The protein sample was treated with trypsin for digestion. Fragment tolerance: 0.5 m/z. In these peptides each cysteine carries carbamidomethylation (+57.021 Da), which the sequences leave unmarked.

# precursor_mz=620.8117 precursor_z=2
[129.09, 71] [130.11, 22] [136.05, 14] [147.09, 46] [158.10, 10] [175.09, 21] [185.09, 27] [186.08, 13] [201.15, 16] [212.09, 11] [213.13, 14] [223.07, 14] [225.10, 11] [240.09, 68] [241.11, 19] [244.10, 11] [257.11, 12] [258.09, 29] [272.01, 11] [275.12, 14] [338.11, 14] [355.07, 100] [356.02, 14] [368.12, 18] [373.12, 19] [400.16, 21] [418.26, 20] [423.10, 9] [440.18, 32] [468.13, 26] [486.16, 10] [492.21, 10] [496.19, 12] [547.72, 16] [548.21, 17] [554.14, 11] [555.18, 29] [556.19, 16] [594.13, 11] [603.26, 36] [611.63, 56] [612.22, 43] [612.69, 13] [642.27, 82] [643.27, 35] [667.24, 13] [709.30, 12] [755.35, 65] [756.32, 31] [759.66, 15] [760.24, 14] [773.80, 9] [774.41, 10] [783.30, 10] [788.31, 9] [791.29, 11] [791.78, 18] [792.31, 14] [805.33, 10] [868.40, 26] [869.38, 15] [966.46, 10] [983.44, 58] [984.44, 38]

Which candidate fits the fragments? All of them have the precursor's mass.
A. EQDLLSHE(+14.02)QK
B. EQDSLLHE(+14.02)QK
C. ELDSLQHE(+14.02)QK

Candidate A: EQDLLSHE(+14.02)QK.

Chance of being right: 0.90
Labelled peaks: {"355.07": "b3-H2O+", "642.27": "y5+", "129.09": "y1-H2O+", "240.09": "b2-H2O+", "755.35": "y6+", "983.44": "y8+", "611.63": "parent-H2O++", "147.09": "y1+", "984.44": "y8+ iso1", "643.27": "y5+ iso1", "756.32": "y6+ iso1", "258.09": "b2+", "555.18": "y4+", "868.40": "y7+", "468.13": "b4-H2O+", "400.16": "y3-H2O+", "418.26": "y3+", "373.12": "b3+", "869.38": "y7+ iso1", "275.12": "y2+", "257.11": "y2-H2O+", "805.33": "b7-H2O+", "486.16": "b4+", "966.46": "b8+ or y8-NH3+", "492.21": "y8++"}